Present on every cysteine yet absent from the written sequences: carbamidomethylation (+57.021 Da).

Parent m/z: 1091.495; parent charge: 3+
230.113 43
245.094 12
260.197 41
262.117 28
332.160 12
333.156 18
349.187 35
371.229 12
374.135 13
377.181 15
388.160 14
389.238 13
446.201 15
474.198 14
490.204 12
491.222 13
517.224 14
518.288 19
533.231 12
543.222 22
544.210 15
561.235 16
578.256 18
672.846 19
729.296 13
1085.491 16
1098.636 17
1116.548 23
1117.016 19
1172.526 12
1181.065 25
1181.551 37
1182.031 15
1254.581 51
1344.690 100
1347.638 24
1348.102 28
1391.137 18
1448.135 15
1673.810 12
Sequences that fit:
1. ASAFNSWFENAEEDLTDPVRCNSLEEIK as its M+1 isotope [40%]
2. ASAFNSWFEN[Deamidated]AEEDLTDPVRCNSLEEIK [40%]
3. ASAFN[Deamidated]SWFENAEEDLTDPVRCNSLEEIK [10%]
Species: Homo sapiens
Precursor neutral mass: 3271.463 Da (M+1 peak)
Labelled peaks, taking the likeliest candidate: {"b3+": 230.113, "y2+": 260.197, "int(FN)": 262.117, "int(AFN)": 333.156, "a4+": 349.187, "y3-H2O+": 371.229, "b4+": 377.181, "int(NSW)": 388.160, "y3+": 389.238, "b5-NH3+": 474.198, "b5+": 491.222, "y4+": 518.288, "b6-NH3+": 561.235, "b6+": 578.256, "y11++": 672.846, "precursor-NH3+++": 1085.491, "y20-NH3++": 1172.526, "y20++": 1181.065, "y21++": 1254.581, "y11+": 1344.690, "y22++": 1347.638, "y23++": 1391.137, "y24++": 1448.135}

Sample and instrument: Taxon: Homo sapiens. Sample details: material: cell line; strain: JHOS2. Proteins were cut into peptides with trypsin. Fragmentation mode: HCD.